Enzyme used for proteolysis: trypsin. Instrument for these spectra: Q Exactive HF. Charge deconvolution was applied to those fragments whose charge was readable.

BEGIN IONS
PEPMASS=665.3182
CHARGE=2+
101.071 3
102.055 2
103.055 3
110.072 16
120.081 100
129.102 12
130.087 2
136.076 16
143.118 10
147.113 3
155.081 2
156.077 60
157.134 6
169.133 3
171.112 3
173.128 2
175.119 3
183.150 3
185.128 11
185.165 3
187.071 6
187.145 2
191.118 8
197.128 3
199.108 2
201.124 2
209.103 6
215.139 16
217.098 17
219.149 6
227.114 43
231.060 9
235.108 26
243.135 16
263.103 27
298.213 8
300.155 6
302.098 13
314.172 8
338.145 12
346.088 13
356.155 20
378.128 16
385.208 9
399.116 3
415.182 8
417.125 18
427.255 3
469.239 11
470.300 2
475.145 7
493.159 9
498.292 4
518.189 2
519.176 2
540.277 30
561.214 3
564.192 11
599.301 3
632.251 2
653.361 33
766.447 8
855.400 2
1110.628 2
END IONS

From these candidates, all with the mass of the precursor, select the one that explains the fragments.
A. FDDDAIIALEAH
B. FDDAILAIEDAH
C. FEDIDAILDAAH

A = FDDDAIIALEAH.

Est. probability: 0.99
Annotation:
156.077 → y1
227.114 → y2
356.155 → y3
469.239 → y4
540.277 → y5
653.361 → y6
766.447 → y7
263.103 → b2
378.128 → b3
493.159 → b4
564.192 → b5
209.103 → y2-H2O
338.145 → y3-H2O
475.145 → b4-H2O
235.108 → a2
157.134 → int(AI-CO)
185.128 → int(AI)
187.071 → int(DA)
215.139 → int(LE-CO)
231.060 → int(DD)
243.135 → int(LE)
298.213 → int(AII)
300.155 → int(DAI)
302.098 → int(DDA)
314.172 → int(ALE)
346.088 → int(DDD)
385.208 → int(ALEA)
415.182 → int(DDAI)
417.125 → int(DDDA)
427.255 → int(IALE)
102.055 → immonium E
110.072 → immonium H
120.081 → immonium F